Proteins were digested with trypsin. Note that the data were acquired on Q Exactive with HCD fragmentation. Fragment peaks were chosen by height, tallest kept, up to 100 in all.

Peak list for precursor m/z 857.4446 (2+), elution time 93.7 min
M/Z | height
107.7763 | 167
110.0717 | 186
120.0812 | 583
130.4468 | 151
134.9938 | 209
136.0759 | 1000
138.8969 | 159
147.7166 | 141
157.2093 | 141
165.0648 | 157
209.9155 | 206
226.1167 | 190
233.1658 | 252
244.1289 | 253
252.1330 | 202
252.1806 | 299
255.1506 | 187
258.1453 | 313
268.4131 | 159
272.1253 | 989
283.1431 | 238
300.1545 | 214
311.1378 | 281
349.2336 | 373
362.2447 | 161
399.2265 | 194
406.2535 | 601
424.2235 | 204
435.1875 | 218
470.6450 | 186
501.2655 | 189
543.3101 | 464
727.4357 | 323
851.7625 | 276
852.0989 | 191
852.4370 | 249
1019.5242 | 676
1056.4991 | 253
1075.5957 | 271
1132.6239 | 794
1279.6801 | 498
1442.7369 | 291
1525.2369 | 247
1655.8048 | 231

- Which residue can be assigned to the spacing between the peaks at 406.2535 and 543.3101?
  The residue matching the gap of 137.0566 is histidine (H), residue mass 137.0589.

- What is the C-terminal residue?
  K (lysine).

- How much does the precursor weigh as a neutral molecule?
  In daltons, 1712.875, from (m/z − 1.00728) × 2.

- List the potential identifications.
  1. DGVYFLYEALHGPPK[Label:13C(6)15N(2)] | 99%

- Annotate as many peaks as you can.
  [(136.08, "Y immonium"), (272.13, "b3"), (1132.62, "y10"), (1019.52, "y9"), (406.25, "y4"), (120.08, "F immonium"), (1279.68, "y11"), (543.31, "y5"), (349.23, "y3"), (727.44, "y7"), (252.18, "y2"), (1442.74, "y12"), (311.14, "internal YF"), (244.13, "a3"), (283.14, "internal YF-CO"), (435.19, "b4"), (424.22, "internal YFL"), (252.13, "internal GPP"), (501.27, "y9-H2O 2+"), (110.07, "H immonium")]

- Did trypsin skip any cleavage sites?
  No.

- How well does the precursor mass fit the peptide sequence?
  The calculated value is m/z 857.4400, and the resulting error is +5.4 ppm.

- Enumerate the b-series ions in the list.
  b3 and b4.